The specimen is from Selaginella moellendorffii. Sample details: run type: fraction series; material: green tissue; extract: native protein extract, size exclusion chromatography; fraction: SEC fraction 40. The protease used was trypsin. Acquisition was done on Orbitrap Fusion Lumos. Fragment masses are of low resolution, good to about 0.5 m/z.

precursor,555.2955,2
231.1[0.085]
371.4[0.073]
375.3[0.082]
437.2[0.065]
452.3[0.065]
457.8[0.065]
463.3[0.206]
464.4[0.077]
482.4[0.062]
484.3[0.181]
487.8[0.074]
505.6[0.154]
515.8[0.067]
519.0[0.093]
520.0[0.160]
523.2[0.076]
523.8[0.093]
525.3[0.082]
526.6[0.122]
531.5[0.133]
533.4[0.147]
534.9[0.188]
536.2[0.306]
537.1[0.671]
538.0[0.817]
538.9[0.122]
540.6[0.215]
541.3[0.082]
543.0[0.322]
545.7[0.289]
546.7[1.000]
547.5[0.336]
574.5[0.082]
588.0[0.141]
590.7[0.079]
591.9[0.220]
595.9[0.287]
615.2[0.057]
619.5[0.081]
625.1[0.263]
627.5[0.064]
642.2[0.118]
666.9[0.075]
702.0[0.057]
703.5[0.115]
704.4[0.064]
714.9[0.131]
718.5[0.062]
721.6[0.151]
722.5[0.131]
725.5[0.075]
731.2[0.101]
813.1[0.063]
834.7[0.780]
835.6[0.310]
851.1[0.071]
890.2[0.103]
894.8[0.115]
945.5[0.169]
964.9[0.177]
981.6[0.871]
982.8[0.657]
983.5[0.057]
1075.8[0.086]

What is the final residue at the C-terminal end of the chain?
K, lysine.

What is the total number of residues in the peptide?
It has 10 residues.

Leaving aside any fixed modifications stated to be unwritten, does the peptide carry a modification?
None.

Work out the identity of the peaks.
463.3 -> y5+; 721.6 -> y7+; 834.7 -> y8+; 981.6 -> y9+; 574.5 -> y6-H2O+; 703.5 -> y7-H2O+; 371.4 -> b3-H2O+; 945.5 -> b9-H2O+; 546.7 -> prec-H2O++; 464.4 -> y5+ 13C; 835.6 -> y8+ 13C; 982.8 -> y9+ 13C

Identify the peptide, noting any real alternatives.
KFIEEGATSK
Estimated confidence: 99%

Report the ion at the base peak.
The m/z 546.7 peak is prec-H2O++, meaning the whole peptide after loss of water.